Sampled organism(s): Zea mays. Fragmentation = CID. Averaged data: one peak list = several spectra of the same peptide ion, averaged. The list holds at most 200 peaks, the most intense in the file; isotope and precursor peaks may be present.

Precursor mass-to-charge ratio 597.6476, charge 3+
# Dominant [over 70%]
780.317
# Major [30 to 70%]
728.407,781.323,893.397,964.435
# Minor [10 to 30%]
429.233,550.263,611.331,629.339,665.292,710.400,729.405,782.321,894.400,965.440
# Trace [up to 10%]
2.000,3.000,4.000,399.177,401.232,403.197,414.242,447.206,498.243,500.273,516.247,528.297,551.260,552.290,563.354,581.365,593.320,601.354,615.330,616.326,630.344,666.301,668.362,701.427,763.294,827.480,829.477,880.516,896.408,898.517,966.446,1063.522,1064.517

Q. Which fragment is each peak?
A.
  401.23 a4
  403.20 y3
  429.23 b4
  447.21 y7(2+)
  498.24 b5-H2O
  516.25 b5
  550.26 y4
  551.26 y4 iso1
  601.35 a6
  611.33 b6-H2O
  629.34 b6
  630.34 b6 iso1
  665.29 y5
  666.30 y5 iso1
  710.40 b7-H2O
  728.41 b7
  729.41 b7 iso1
  763.29 y6-NH3
  780.32 y6
  781.32 y6 iso1
  782.32 y6 iso2
  827.48 b8
  880.52 b9-H2O
  893.40 y7
  894.40 y7 iso1
  898.52 b9
  964.44 y8
  965.44 y8 iso1
  966.45 y8 iso2
  1063.52 y9
  1064.52 y9 iso1

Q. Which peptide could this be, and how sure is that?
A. VSLESIVVAIDDFNNR - 99%

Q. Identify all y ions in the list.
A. y3, y4, y5, y6, y7, y8 and y9.

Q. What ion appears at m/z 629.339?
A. m/z 629.339 is assigned as b6, that is, the first 6 residues (VSLESI), charge 1+.

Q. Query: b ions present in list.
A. b4, b5, b6, b7, b8 and b9.